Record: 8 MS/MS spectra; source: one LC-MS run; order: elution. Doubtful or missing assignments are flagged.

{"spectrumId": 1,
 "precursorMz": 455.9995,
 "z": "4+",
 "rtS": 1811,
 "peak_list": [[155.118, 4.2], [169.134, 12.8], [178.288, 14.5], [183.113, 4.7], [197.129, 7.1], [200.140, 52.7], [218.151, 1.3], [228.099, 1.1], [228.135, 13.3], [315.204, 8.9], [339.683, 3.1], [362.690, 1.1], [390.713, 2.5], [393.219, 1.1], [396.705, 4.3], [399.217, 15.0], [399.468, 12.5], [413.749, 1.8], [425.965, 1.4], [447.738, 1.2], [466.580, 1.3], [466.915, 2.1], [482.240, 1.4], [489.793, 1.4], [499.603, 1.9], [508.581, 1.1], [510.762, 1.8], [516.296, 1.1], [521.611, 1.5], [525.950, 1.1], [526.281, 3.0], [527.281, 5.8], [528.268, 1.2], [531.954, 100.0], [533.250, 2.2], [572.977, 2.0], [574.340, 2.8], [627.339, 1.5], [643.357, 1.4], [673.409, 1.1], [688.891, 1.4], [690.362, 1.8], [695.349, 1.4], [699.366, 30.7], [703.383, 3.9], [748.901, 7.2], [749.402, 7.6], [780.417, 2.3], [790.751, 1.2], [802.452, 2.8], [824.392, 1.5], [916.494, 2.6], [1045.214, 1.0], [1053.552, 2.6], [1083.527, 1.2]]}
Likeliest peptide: unknown

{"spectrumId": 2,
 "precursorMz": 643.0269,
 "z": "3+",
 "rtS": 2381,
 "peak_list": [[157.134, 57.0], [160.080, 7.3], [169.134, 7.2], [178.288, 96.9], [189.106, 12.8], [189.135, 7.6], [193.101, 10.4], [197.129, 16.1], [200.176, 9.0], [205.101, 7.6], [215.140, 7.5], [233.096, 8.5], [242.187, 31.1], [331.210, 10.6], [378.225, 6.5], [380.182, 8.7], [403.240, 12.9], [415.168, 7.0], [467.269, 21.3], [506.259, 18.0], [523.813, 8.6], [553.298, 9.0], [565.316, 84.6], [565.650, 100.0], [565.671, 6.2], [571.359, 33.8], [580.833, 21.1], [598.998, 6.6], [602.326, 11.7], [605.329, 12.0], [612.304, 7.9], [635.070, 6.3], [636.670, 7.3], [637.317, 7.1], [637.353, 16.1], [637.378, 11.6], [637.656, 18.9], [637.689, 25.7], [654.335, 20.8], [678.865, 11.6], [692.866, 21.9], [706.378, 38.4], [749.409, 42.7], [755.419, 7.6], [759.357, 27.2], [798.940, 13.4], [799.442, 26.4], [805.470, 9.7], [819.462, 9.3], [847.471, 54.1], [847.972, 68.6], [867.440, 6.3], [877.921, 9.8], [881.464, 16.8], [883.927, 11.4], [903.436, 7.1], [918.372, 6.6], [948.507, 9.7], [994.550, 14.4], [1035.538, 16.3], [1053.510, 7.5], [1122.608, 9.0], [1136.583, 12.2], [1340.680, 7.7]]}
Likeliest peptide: RTSLIPHQLNIAHDVGR
Posterior probability: 0.90
Runners-up: none
Bonds covered: 7 of 16
Organism: Escherichia coli
Specificity: one end was not made by the enzyme
What each peak is: y3+ 331.210; b7++ 403.240; b8++ 467.269; b9++ 523.813; y10-NH3++ 553.298; b5+ 571.359; b10++ 580.833; parent-NH3+++ 637.353; b11++ 637.378; parent-NH3+++ isotope 637.689; y6+ 654.335; y12++ 678.865; y7-H2O+ 749.409; b14++ 798.940; b7+ 805.470; y8+ 881.464; y9+ 994.550; y10+ 1122.608

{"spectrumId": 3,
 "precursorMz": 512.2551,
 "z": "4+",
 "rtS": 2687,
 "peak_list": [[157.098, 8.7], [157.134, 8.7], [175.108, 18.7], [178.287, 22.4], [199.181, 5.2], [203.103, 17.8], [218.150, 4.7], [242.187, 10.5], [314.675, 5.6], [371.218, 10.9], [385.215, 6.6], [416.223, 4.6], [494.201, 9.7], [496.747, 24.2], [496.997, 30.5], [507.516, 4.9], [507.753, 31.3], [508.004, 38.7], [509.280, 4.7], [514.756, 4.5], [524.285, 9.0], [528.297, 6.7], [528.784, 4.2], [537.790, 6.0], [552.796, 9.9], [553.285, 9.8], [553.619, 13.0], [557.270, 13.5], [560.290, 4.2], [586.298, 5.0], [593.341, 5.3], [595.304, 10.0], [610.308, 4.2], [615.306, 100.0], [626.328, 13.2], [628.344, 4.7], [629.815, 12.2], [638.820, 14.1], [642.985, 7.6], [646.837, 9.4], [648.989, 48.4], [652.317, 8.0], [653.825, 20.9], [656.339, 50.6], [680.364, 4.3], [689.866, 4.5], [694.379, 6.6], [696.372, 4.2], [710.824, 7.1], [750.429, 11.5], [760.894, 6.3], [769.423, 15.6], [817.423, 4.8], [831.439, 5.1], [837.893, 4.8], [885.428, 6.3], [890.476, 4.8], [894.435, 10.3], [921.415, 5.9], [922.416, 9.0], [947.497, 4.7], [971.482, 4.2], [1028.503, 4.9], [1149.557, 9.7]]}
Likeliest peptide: TTGEHEVSFQVHSE(me)VFAK
Posterior probability: 0.75
Runners-up: none
What each peak is: a2+ 175.108; b2+ 203.103; y2+ 218.150; y7++ 416.223; parent-H2O++++ 507.753; parent-NH3++++ 508.004; y14+++ 553.285; y14+++ isotope 553.619; y16+++ 615.306; y11++ 646.837; y17+++ 648.989; y6+ 694.379; y12++ 696.372; y13++ 760.894; y7+ 831.439; y15-NH3++ 885.428

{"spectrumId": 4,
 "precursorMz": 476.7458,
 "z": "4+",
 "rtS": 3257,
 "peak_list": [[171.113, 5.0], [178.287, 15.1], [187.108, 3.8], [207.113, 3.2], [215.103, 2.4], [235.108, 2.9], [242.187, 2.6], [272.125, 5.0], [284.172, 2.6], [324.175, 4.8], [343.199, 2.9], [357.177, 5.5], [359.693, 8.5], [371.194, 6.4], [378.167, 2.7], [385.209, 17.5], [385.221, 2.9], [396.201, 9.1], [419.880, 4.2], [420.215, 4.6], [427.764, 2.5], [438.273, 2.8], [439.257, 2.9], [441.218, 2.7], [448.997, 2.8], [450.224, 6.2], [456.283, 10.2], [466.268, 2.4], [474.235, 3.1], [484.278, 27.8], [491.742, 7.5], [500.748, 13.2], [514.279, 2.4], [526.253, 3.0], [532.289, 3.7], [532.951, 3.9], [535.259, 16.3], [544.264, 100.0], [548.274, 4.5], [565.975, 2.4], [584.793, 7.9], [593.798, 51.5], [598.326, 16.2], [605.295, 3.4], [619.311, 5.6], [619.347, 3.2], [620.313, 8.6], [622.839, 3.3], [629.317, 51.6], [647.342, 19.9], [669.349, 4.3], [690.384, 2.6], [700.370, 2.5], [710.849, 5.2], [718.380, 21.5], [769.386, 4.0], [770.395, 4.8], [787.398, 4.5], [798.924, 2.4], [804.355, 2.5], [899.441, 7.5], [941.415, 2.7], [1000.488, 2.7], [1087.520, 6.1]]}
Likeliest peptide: no reliable match

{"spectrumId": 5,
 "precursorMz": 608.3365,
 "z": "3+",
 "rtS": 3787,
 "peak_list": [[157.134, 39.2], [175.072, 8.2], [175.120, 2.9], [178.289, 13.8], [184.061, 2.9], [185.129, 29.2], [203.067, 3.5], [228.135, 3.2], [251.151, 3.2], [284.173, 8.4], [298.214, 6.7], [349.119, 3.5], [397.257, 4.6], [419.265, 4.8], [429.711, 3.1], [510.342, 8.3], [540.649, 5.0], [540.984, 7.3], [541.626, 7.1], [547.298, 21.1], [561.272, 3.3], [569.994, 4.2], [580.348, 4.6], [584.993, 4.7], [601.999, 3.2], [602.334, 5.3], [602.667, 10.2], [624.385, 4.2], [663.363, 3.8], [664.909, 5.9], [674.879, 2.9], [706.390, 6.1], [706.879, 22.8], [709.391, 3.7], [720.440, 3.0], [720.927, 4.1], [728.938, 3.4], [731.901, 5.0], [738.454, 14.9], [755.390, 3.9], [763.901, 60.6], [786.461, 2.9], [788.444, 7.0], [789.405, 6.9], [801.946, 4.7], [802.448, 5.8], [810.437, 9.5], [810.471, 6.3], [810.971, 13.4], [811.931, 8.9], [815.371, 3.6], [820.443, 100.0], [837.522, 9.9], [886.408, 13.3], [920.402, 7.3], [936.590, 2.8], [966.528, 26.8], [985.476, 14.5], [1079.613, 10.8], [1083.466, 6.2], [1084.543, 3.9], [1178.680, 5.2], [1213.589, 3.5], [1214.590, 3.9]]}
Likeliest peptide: DSYQLHAAVVEVIIHK as its M+1 isotope
Posterior probability: 0.99
Runners-up: none
Bonds covered: 11 of 15
Organism: Escherichia coli
What each peak is: a2+ 175.072; b2+ 203.067; y2+ 284.173; y3+ 397.257; y7++ 419.265; y4+ 510.342; y14+++ 540.649; y14+++ isotope 540.984; parent-H2O+++ 601.999; parent-H2O+++ isotope 602.334; parent-H2O+++ 2nd isotope 602.667; y12++ 664.909; y6-H2O+ 720.440; y13++ 728.938; y6+ 738.454; y14++ 810.471; y14++ isotope 810.971; b7+ 815.371; y7+ 837.522; b8+ 886.408; y8+ 936.590; b9+ 985.476; b10+ 1084.543; b11+ 1213.589; b11+ isotope 1214.590

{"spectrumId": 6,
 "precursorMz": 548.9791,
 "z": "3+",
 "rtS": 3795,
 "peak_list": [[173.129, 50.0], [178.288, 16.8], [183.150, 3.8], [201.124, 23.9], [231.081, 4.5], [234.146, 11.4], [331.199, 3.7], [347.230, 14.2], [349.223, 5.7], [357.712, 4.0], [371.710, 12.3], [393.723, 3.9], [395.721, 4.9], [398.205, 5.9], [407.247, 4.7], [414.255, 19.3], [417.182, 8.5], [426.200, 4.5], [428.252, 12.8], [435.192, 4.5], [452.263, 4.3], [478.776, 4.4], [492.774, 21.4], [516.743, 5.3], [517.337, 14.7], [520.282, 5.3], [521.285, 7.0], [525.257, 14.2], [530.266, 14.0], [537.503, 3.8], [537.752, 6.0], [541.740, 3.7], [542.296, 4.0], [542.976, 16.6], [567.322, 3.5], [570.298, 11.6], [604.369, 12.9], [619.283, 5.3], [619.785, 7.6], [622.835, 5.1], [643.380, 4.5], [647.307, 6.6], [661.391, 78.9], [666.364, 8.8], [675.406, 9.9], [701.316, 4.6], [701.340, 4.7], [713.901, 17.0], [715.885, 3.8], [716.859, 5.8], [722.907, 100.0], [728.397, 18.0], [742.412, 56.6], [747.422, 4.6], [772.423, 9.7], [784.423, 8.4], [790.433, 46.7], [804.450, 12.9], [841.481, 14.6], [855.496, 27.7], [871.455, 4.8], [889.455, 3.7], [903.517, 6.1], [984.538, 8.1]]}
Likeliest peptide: SLLRE(me)EIEGSGILSK
Posterior probability: 0.35
Runners-up: SLLREE(me)IEGSGILSK, probability 0.35; SLLR(me)EEIEGSGILSK, probability 0.20
Too few site-determining ions to place the modification firmly.
Organism: Escherichia coli
What each peak is (best match): a2+ 173.129; b2+ 201.124; y2+ 234.146; y7++ 331.199; y3+ 347.230; b6++ 371.710; y8++ 395.721; b7++ 428.252; y9++ 452.263; b8++ 492.774; y5+ 517.337; b9++ 521.285; int LRE(me)E 542.296; parent-H2O+++ 542.976; y6+ 604.369; y7-H2O+ 643.380; y7+ 661.391; y12++ 666.364; y13-H2O++ 713.901; y13++ 722.907; b6+ 742.412; y8-H2O+ 772.423; y8+ 790.433; b7+ 855.496; y9+ 903.517; b8+ 984.538

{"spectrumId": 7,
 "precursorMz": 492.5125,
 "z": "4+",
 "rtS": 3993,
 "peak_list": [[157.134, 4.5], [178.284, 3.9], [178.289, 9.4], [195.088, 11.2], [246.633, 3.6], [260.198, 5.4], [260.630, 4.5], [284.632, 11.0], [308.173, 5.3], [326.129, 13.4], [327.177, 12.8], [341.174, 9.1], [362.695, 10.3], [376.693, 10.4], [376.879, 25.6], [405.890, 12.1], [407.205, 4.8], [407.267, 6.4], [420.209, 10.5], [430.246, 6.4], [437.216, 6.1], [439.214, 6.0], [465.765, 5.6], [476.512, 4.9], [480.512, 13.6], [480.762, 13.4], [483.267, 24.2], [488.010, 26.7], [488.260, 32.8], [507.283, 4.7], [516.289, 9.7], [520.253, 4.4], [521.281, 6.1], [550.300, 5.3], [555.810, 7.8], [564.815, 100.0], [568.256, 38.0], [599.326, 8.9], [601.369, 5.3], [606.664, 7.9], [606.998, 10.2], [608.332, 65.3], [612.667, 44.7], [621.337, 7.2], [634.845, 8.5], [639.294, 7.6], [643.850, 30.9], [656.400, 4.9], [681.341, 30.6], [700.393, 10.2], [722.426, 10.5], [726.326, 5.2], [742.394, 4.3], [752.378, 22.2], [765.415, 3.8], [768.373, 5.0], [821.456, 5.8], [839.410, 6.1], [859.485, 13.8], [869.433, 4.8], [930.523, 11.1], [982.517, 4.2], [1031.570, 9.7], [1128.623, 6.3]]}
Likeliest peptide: MGHIELASPTAHIW(ox)FLK
Posterior probability: 0.70
Runners-up: none
What each peak is: int GH 195.088; y2+ 260.198; b5++ 284.632; int GHI 308.173; b3+ 326.129; b6++ 341.174; b7++ 376.693; y9+++ 376.879; y10+++ 405.890; int PTAH 407.205; y3+ 407.267; b8++ 420.209; y6++ 430.246; int GHIE 437.216; b4+ 439.214; y7++ 465.765; parent-H2O++++ 488.010; parent-NH3++++ 488.260; y8-H2O++ 507.283; y8++ 516.289; y9-H2O++ 555.810; y9++ 564.815; b5+ 568.256; y10-H2O++ 599.326; y10++ 608.332; y16+++ 612.667; y11-H2O++ 634.845; y11++ 643.850; b6+ 681.341; y12++ 700.393; y5+ 722.426; b7+ 752.378; y14++ 821.456; b8+ 839.410; y6+ 859.485; y7+ 930.523; y8+ 1031.570; y9+ 1128.623

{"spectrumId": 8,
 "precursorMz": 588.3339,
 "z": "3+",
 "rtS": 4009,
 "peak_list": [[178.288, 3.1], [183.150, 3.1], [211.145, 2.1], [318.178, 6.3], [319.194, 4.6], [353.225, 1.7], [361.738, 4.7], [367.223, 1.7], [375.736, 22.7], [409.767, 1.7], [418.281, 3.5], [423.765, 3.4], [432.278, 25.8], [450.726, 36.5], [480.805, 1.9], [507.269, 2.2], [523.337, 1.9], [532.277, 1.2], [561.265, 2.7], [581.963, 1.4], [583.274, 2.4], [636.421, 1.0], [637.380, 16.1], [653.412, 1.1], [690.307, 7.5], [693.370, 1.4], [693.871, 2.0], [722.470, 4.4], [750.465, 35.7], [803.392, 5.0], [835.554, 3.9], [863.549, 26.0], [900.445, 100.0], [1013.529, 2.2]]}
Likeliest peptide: GRPIVNLLPLEQDE(me)R
Posterior probability: 0.85
Runners-up: none
Bonds covered: 8 of 14
Organism: Escherichia coli
What each peak is: int PI-CO 183.150; int PI 211.145; y2+ 318.178; b6++ 319.194; b7-NH3++ 367.223; b7++ 375.736; b8-NH3++ 423.765; b8++ 432.278; y7++ 450.726; b9++ 480.805; y8++ 507.269; b5+ 523.337; y4+ 561.265; int PLEQD 583.274; b6+ 637.380; y5+ 690.307; a7+ 722.470; b7+ 750.465; y6+ 803.392; a8+ 835.554; b8+ 863.549; y7+ 900.445; y8+ 1013.529

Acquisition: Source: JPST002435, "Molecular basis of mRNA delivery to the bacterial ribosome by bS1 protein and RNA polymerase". Taxonomy: Escherichia coli. Sample details: fraction: peptide SEC fraction 9. enzyme=trypsin. Note that the data were acquired on Orbitrap Fusion Lumos with HCD fragmentation.